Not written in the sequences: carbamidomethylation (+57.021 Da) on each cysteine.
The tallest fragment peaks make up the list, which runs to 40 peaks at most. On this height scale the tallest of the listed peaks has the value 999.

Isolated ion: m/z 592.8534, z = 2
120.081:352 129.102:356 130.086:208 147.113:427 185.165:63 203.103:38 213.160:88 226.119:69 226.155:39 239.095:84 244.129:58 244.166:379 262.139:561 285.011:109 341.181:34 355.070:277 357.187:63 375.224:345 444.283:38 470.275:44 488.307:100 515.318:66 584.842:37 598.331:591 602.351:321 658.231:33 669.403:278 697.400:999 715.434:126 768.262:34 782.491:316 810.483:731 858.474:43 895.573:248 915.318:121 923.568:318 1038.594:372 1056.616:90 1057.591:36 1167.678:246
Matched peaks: {"697.400": "b6", "810.483": "b7", "598.331": "b5", "262.139": "y2", "147.113": "y1", "1038.594": "b9", "129.102": "y1-H2O", "375.224": "y3", "923.568": "b8", "782.491": "a7", "669.403": "a6", "895.573": "a8", "130.086": "y1-NH3", "715.434": "y6", "488.307": "y4", "213.160": "int. VI", "185.165": "int. VI-CO", "357.187": "b3", "244.129": "y2-H2O", "470.275": "b4"}
Candidate peptides:
  RAELQVILDK - high, 99%
Chemical formula: C52H93N15O16; Theoretical neutral mass: 1183.6925 Da; Share of listed intensity explained: 72%; From protein: Dynein, axonemal, heavy chain 3, isoform D (Dnah3, Q9VZ77); Species: Drosophila melanogaster
Likely interfering peptide: EEHM(ox)DQEFISASLPK [z=3] - y2 244.166, y4 444.283, y5 515.318, y6 602.351, b7 915.318

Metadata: Organism: Drosophila melanogaster. The sample: strain: w1118; material: sperm from seminal vesicles; time: 7 days old; medium: cornmeal medium. enzyme=trypsin. Which instrument? Q Exactive.